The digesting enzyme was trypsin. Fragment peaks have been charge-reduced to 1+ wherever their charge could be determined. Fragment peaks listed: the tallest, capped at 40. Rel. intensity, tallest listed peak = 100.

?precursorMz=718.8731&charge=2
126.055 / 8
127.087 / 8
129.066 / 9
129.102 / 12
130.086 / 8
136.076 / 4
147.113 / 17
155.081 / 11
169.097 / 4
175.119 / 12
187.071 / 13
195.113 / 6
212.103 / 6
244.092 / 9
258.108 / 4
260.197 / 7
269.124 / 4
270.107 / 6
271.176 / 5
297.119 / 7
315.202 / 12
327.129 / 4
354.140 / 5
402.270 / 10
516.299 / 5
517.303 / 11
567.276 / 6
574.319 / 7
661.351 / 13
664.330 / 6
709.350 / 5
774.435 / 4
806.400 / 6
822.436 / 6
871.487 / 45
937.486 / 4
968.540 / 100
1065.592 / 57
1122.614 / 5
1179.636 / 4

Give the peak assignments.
{"127.087": "int(GP-CO)", "129.066": "b2", "129.102": "y1-H2O", "130.086": "y1-NH3", "147.113": "y1", "155.081": "int(GP)", "187.071": "int(GE)", "195.113": "int(PP)", "212.103": "int(GGP)", "244.092": "int(GEG)", "258.108": "b3", "260.197": "y2", "297.119": "b4-H2O", "354.140": "b5-H2O", "402.270": "y4", "517.303": "y5", "567.276": "int(PPLSGD)", "574.319": "y6", "661.351": "y7", "774.435": "y8", "871.487": "y9", "968.540": "y10", "1065.592": "y11", "1122.614": "y12", "1179.636": "y13"}

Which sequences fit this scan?
AGEGGPPPLSGDAALK
Chance of being right: 99%

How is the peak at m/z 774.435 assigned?
At m/z 774.435 the ion is y8, which denotes the last 8 residues (LSGDAALK), charge 1+.

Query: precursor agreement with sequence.
Calculation gives m/z 718.8726, hence an error of +0.7 ppm.

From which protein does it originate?
Rho guanine nucleotide exchange factor 2 isoform X2 (LOC118279249, A0A9R0EYY2, Spodoptera frugiperda), residues 1044 to 1059; the same sequence is also encoded elsewhere (other genes: 1).